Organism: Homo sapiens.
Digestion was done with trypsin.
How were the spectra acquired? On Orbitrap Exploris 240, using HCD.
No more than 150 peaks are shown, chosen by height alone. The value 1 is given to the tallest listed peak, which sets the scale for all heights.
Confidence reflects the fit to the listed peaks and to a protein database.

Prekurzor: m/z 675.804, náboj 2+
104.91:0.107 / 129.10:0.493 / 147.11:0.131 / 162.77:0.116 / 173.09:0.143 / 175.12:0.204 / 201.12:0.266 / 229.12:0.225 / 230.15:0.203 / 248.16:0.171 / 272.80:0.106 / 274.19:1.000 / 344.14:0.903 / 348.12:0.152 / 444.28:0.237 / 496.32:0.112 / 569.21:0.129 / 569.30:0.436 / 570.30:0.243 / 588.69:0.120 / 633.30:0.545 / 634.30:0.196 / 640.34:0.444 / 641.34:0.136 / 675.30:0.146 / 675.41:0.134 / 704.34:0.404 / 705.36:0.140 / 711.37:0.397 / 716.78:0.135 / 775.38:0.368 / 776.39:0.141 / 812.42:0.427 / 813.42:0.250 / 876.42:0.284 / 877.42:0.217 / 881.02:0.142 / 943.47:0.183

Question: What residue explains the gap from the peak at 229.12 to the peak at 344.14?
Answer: Observed difference: 115.02. Matching residue: aspartate (D). Residue mass: 115.03.

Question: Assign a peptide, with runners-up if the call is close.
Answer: IDDMTAAPM(+15.99)DVR
Estimated probability: 99%

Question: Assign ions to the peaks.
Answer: y1 at 175.12; y2 at 274.19; y5 at 633.30; y6 at 704.34; y7 at 775.38; y8 at 876.42; b2 at 229.12; b3 at 344.14; y5-CH4SO at 569.30; y6-CH4SO at 640.34; y8-CH4SO at 812.42; y9-CH4SO at 943.47; a2 at 201.12; internal TA at 173.09; internal DMT at 348.12; y5-CH4SO iso1 at 570.30; y5 iso1 at 634.30; y6-CH4SO iso1 at 641.34; y7 iso1 at 776.39; y8-CH4SO iso1 at 813.42; y8 iso1 at 877.42

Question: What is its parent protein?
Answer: Replication protein A 32 kDa subunit (RPA2, P15927), residues 94 to 105.

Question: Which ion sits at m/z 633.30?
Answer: m/z 633.30 is labelled y5, which refers to the last 5 residues (PMDVR), charge 1+.

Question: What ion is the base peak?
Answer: m/z 274.19 is labelled y2, which refers to the last 2 residues (VR), charge 1+.